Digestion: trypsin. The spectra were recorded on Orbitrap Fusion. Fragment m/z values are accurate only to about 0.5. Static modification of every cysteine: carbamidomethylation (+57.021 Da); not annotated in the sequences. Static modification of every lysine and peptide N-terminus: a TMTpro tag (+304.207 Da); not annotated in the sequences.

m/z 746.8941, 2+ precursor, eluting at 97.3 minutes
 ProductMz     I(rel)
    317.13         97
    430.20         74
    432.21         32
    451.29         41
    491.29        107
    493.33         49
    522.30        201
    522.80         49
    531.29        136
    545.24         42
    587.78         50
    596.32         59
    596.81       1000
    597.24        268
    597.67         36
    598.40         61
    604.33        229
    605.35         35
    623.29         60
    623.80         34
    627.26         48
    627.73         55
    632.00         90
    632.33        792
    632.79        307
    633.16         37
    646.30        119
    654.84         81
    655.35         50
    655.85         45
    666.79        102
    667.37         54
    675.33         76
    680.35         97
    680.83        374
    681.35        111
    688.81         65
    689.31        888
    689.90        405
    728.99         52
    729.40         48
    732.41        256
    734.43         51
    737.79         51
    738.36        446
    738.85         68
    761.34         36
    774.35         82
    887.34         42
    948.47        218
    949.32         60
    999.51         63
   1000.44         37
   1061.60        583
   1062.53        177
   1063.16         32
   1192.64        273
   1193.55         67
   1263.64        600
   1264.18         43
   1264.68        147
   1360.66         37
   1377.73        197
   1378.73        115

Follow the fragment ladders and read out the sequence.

The precursor, m/z 746.8941 with charge state 2+, has neutral mass 1491.774 Da.

The y series is read from the C-terminus and starts from water plus a proton (19.018):
y? 432.21: +413.19 = an unread stretch
y? 545.24: +113.03 = L/I
y? 646.30: +101.06 = T
y? 761.34: +115.04 = D
Between the last y ion and the whole peptide (MH+): 731.44 = an unread stretch

We read the b series from the N-terminus, starting from a proton (1.007):
b1 491.29: +490.28 = W with the terminal +304.21
b2 604.33: +113.04 = L/I
b3 732.41: +128.08 = Q
b5 948.47: +216.06 = a mass that would fit D + T, or E + S
b6 1061.60: +113.13 = L/I
b7 1192.64: +131.04 = M
b8 1263.64: +71.00 = A
b9 1377.73: +114.09 = N
MH+ minus water minus the last b ion: 97.04 = P

It matches WIQDTIMANP, which is 1491.772 Da by calculation. The mass differences alone cannot distinguish L from I.

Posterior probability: 99%
Assigned peaks:
432.21  y4
491.29  b1
545.24  y5
604.33  b2
605.35  b2 13C
646.30  y6
732.41  b3
738.36  p-H2O^2
761.34  y7
948.47  b5
949.32  b5 13C
1061.60  b6
1062.53  b6 13C
1192.64  b7
1193.55  b7 13C
1263.64  b8
1360.66  b9-NH3
1377.73  b9
1378.73  b9 13C